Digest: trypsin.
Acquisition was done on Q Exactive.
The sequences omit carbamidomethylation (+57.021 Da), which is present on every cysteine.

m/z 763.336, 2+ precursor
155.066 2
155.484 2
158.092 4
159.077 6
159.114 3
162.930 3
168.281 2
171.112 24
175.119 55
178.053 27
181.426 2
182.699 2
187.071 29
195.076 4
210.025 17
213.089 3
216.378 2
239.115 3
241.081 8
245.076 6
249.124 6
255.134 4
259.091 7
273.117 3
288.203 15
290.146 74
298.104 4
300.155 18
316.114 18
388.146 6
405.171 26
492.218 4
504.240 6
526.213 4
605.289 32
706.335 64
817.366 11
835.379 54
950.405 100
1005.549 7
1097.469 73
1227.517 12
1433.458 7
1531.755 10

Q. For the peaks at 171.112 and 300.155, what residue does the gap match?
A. For a gap of 129.043, the match is glutamate (E), with residue mass 129.043.

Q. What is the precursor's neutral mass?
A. First m/z − 1.00728, then × 2: 1524.657 Da.

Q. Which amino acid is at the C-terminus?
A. Arginine, R.

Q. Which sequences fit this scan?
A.
* LGEEFDETTVDDR [0.99]

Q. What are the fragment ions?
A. y(8) at 950.405, y(2) at 290.146, y(9) at 1097.469, y(6) at 706.335, y(1) at 175.119, y(7) at 835.379, y(5) at 605.289, internal-GE at 187.071, y(3) at 405.171, b(2) at 171.112, b(3) at 300.155, internal-GEE at 316.114, y(7)-H2O at 817.366, internal-EE-H2O at 241.081, internal-EE at 259.091, internal-GE-CO at 159.077, y(4) at 504.240, y(3)-NH3 at 388.146, internal-DE at 245.076, internal-GEE-H2O at 298.104, y(1)-NH3 at 158.092, y(2)-NH3 at 273.117